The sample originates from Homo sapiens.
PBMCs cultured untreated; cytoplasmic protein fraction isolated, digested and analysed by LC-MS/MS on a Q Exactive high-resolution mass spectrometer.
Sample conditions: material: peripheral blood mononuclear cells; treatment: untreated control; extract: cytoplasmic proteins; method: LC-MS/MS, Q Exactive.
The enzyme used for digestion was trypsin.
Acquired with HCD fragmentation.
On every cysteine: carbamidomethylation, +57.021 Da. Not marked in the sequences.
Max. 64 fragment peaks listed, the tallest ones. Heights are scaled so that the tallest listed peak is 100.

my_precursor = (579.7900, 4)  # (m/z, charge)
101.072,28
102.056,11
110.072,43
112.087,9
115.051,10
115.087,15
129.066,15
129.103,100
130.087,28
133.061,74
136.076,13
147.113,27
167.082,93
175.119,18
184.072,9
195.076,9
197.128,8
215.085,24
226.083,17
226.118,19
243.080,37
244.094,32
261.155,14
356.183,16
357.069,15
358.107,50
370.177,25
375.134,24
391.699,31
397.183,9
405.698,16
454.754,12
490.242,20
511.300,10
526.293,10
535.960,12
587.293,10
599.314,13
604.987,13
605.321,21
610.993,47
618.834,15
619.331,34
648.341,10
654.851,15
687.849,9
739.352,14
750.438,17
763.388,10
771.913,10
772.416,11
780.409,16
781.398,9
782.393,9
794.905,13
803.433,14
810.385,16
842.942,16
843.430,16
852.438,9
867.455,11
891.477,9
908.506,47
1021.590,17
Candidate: (-17.03)-QMDQPQDRNQALGTHRPVNK
Conf.: very strong
Lower-ranked matches: none close
Modified residues: cyclisation to pyroglutamate on the N-terminus; Backbone bonds with an ion: 10 of 19; Source protein: RAS protein activator like-3 (RASAL3, Q86YV0); Protein positions: 871-890; Residues the ladder does not order: Q1-M2, D7-A11, G13-T14, H15-V18
Assignments:
101.072 Q immonium
110.072 H immonium
112.087 R-NH3 immonium
129.103 y1-H2O+
130.087 y1-NH3+
147.113 y1+
215.085 a2+
243.080 b2+
261.155 y2+
358.107 b3+
375.134 MDQ internal
454.754 y8++
511.300 y9++
535.960 y14+++
610.993 y16+++
739.352 PQDRNQ internal
750.438 y6+
803.433 y14++
867.455 y15++
891.477 y8-NH3+
908.506 y8+
1021.590 y9+